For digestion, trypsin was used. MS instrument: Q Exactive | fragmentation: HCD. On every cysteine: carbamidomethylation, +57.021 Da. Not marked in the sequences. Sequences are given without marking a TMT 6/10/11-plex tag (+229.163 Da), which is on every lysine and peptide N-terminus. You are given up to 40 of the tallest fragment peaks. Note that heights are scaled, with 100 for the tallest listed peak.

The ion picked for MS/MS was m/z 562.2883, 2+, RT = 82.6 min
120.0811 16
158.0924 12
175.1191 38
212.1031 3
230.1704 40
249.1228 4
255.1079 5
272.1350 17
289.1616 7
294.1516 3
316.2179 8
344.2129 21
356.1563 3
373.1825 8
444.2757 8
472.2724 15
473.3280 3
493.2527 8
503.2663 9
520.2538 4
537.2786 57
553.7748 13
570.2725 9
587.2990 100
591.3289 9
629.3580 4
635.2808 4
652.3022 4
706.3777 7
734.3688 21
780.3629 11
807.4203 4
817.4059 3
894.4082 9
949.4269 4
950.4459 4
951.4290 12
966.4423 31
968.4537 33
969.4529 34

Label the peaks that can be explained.
immonium F = 120.0811; y1-NH3 = 158.0924; y1 = 175.1191; cleaved tag = 230.1704; internal-FT = 249.1228; y2-NH3 = 272.1350; y2 = 289.1616; a1 = 316.2179; b1 = 344.2129; y3-NH3 = 373.1825; a2 = 444.2757; b2 = 472.2724; y4-NH3 = 520.2538; y4 = 537.2786; precursor-NH3++ = 553.7748; b3-NH3 = 570.2725; b3 = 587.2990; y5-NH3 = 635.2808; y5 = 652.3022; a4 = 706.3777; b4 = 734.3688; y6 = 780.3629; b5-H2O = 817.4059

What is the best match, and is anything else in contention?
NQDFTNR
Estimated confidence: high, 99%

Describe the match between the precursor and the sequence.
The calculated m/z comes out at 562.2883, for an error of 0.0 ppm.

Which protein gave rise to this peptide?
Fibrinogen alpha chain (FGA, P02671), residues 78 to 84.

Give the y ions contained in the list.
y1, y2, y4, y5 and y6.

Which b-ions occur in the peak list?
b1, b2, b3 and b4.